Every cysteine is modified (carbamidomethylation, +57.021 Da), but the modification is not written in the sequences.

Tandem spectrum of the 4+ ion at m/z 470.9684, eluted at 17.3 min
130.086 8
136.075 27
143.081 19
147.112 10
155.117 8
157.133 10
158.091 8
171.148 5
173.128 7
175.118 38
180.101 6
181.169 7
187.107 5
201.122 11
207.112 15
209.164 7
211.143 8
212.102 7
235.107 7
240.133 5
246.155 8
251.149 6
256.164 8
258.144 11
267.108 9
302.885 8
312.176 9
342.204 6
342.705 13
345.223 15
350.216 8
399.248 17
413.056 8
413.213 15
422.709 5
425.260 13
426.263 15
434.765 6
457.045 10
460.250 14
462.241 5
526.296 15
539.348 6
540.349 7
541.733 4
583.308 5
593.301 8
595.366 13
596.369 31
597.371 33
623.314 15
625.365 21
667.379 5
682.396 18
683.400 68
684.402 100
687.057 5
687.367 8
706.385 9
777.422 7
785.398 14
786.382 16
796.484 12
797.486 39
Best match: IM(ox)DPNIVGNEHYDVAR + a sodium ion in place of a proton (+21.982 Da) (site open)
Probability correct: 30%
Other possibilities: IMDP(ox)NIVGNEHYDVAR with a sodium ion in place of a proton (+21.982 Da); the site is not settled (prob. 10%)
Too few site-determining ions to place the modification firmly.
Observed mass: 1879.844 Da
Labelled peaks for the leading candidate:
y1 +R	175.118
y2 +A	246.155
y3 +V	345.223
y4 +D	460.250
y5 +Y	623.314
y9^2+	541.733
y1-NH3	158.091
imm Y	136.075

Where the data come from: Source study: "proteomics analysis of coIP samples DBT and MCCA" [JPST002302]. Derived from Mus musculus. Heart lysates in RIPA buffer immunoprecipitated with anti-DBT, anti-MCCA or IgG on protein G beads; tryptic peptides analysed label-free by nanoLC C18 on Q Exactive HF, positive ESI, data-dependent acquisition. Recorded for this sample: treatment: anti-DBT antibody pull-down. The protein sample was treated with trypsin for digestion. Peptide fragmentation: HCD.